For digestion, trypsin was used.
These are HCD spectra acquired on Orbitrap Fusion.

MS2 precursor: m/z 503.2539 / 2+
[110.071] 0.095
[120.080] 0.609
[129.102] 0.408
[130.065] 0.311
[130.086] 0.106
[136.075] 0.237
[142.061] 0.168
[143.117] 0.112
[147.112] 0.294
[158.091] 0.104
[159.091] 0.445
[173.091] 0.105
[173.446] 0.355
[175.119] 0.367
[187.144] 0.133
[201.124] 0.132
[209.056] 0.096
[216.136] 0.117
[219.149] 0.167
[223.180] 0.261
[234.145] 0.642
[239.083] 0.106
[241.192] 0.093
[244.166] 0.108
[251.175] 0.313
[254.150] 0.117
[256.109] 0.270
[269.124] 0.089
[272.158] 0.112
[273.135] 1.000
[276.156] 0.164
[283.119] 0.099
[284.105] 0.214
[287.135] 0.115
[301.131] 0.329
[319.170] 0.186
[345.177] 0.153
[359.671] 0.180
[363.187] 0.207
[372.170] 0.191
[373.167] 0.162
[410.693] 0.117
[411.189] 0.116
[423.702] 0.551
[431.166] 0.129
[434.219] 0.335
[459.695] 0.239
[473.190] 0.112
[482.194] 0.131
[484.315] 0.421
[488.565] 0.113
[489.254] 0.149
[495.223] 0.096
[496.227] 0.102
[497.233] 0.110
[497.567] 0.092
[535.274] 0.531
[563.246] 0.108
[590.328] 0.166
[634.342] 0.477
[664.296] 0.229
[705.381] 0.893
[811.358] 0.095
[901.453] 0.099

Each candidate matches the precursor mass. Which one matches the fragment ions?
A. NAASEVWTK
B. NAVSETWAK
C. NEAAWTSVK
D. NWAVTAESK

NWAVTAESK, listed as D. b and y ions matched in the spectrum: 2 for A, 1 for B, 1 for C and 9 for D.

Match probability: 99%
Peak labels: 273.135 [a2]; 705.381 [y7]; 234.145 [y2]; 535.274 [y5]; 634.342 [y6]; 159.091 [imm(W)]; 129.102 [y1-H2O]; 434.219 [y4]; 301.131 [b2]; 147.112 [y1]; 284.105 [b2-NH3]; 363.187 [y3]; 372.170 [b3]; 345.177 [y3-H2O]; 201.124 [internal VT]; 216.136 [y2-H2O]; 130.086 [y1-NH3]; 173.091 [internal TA]; 283.119 [b2-H2O]